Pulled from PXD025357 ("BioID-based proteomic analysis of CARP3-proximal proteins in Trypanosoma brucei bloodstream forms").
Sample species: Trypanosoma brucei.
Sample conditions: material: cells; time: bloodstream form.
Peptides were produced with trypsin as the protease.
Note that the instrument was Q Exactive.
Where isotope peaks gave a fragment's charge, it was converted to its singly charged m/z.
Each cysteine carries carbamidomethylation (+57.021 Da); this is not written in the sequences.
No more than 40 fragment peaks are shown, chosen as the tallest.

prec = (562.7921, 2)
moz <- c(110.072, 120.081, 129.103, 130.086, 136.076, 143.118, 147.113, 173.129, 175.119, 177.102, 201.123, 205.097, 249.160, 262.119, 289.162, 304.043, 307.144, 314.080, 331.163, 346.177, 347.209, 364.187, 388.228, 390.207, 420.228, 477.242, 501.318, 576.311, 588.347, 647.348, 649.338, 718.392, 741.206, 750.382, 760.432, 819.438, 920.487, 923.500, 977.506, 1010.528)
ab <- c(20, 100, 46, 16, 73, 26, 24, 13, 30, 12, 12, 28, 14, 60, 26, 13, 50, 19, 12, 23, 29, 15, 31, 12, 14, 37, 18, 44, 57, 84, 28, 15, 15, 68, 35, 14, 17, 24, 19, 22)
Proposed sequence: FGGITSAAICK (confidence 0.99)
PTMs: only the fixed ones
Elemental formula: C49H81N13O15S
Calculated mass: 1123.5696 Da
Matched intensity: 41%
Bond coverage: 8 of 10
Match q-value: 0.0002
From protein: Polyadenylate-binding protein (Tb09.211.0930, Q38E63)
Protein positions: 226-236
Organism: Trypanosoma brucei
Measured neutral mass: 1123.570 Da
Labelled peaks: {"120.081": "imm(F)", "129.103": "y1-H2O", "130.086": "y1-NH3", "147.113": "y1", "177.102": "a2", "205.097": "b2", "262.119": "b3", "307.144": "y2", "331.163": "TSAA internal", "420.228": "y3", "649.338": "y6", "750.382": "y7", "920.487": "y9", "977.506": "y10"}